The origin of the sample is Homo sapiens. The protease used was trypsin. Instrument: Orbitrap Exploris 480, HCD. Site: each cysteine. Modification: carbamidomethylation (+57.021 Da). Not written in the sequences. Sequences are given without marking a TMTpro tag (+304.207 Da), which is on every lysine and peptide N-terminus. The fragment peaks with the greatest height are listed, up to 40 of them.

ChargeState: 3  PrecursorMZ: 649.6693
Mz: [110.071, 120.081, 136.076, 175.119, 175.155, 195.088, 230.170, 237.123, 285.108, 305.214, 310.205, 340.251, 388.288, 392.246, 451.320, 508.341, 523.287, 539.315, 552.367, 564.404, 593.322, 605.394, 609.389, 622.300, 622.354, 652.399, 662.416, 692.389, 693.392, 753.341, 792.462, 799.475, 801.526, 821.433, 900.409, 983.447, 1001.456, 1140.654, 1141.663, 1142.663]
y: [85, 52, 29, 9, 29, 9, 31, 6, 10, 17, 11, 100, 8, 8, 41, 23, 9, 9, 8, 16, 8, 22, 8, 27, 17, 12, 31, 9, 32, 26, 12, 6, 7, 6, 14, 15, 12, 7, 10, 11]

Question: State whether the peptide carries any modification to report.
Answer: No, none.

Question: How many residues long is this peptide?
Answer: Residue count: 12.

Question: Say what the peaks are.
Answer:
110.071 imm. H
120.081 imm. F
451.320 y_1
662.416 y_4
622.300 b_3
753.341 b_4
508.341 y_2
605.394 y_3
305.214 cleaved tag
983.447 b_6-H2O
900.409 b_5
1001.456 b_6
195.088 int. HG
392.246 b_1
799.475 y_5

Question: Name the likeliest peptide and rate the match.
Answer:
- SDDMFTFHGPGK | secure, 99%